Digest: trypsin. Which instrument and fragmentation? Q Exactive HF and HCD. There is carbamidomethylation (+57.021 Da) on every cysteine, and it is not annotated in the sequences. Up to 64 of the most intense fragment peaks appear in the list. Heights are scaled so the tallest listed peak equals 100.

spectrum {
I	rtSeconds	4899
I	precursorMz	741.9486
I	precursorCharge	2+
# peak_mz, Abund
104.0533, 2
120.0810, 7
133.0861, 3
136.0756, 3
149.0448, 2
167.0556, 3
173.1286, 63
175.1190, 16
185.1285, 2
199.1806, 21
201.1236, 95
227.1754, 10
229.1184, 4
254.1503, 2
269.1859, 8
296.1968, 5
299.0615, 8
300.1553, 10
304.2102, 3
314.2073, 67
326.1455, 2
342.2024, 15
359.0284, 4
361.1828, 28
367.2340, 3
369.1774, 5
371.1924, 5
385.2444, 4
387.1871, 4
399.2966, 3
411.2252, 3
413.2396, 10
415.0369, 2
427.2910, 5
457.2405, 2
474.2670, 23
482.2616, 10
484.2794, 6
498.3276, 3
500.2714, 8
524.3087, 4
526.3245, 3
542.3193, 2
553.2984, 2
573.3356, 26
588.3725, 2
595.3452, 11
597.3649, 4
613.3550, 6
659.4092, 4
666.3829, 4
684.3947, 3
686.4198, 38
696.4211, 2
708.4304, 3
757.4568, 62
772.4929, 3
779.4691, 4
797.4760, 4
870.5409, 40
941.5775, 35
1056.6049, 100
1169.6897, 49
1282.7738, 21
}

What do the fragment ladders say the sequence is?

For the precursor at m/z 741.9486 in charge state 2+, the neutral mass is 1481.883 Da.

y ladder as read from the C-terminus, with water plus a proton (19.018) as the base:
y1 175.1190: +156.1012 = R
y(n) 361.1828: +186.0638 = a gap that fits W, or A + D, or E + G (order open)
y(n) 474.2670: +113.0842 = L/I
y(n) 573.3356: +99.0686 = V
y(n) 686.4198: +113.0842 = L/I
y(n) 757.4568: +71.0370 = A
y(n) 870.5409: +113.0841 = L/I
y(n) 941.5775: +71.0366 = A
y(n) 1056.6049: +115.0274 = D
y(n) 1169.6897: +113.0848 = L/I
y(n) 1282.7738: +113.0841 = L/I
What is left from the last y ion to MH+: 200.12 = a gap that fits L/I + S, or T + V (order open)

b series, read from the N-terminus, beginning at a proton (1.007):
b2 201.1236: +200.1163 = a gap that fits L/I + S, or T + V (order open)
b3 314.2073: +113.0837 = L/I
b4 427.2910: +113.0837 = L/I
b5 542.3193: +115.0283 = D
b6 613.3550: +71.0357 = A
b8 797.4760: +184.1210 = a gap that fits A + L/I (order open)

Together the steps give [200.1163]LLDALALVL[186.0638]R, with each open stretch written as its mass. L is written for L/I.

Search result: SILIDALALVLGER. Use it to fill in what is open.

Gap 200.1163 -> SI (200.116)
Gap 186.0638 -> GE (186.064)
Peptide mass: 1481.882 Da (calculated).

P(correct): 99%
Ions assigned:
173.1286 a2
175.1190 y1
185.1285 int AL
199.1806 int IL-CO
201.1236 b2
227.1754 int IL
229.1184 int ID
296.1968 b3-H2O
300.1553 int IDA
314.2073 b3
342.2024 int LID
361.1828 y3
371.1924 int DALA
399.2966 a4
413.2396 int LIDA
427.2910 b4
457.2405 y4-NH3
474.2670 y4
524.3087 b5-H2O
542.3193 b5
573.3356 y5
595.3452 b6-H2O
613.3550 b6
686.4198 y6
708.4304 b7-H2O
757.4568 y7
779.4691 b8-H2O
797.4760 b8
870.5409 y8
941.5775 y9
1056.6049 y10
1169.6897 y11
1282.7738 y12